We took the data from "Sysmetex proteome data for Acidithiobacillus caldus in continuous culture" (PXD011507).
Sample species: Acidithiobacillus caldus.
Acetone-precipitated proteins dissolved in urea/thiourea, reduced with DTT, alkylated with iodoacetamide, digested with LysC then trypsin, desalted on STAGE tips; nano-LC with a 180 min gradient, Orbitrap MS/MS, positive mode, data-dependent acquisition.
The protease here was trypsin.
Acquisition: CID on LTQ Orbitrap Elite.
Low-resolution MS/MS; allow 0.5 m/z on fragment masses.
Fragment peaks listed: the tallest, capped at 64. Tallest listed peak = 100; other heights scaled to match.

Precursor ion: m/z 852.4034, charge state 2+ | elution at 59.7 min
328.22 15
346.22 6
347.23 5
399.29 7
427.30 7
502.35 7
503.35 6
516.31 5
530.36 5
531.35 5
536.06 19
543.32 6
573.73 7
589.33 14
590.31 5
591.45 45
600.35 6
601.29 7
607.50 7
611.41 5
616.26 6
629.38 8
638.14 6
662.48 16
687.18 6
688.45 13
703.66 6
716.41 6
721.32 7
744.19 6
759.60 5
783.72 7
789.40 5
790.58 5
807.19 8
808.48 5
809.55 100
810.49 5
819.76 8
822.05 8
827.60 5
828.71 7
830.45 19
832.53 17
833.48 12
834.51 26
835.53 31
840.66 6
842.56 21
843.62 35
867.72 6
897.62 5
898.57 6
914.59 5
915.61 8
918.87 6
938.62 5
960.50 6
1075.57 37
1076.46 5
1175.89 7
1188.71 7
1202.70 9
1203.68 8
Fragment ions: 1075.57: y9 | 629.38: b5 | 960.50: y8-H2O | 611.41: b5-H2O | 601.29: a5 | 843.62: prec-H2O^2 | 1076.46: y9+i
Best candidate: WVTELPEFADDPER, probability 90%
Modified residues: none; Elemental formula: C77H110N18O26; Monoisotopic mass: 1702.7839 Da; Error: +4.9 ppm; Source protein: Fe-S assembly protein IscX (BAE27_13570, A0A1E7YJU3); Location: 33-46; Species: Acidithiobacillus caldus; Precursor neutral mass: 1702.792 Da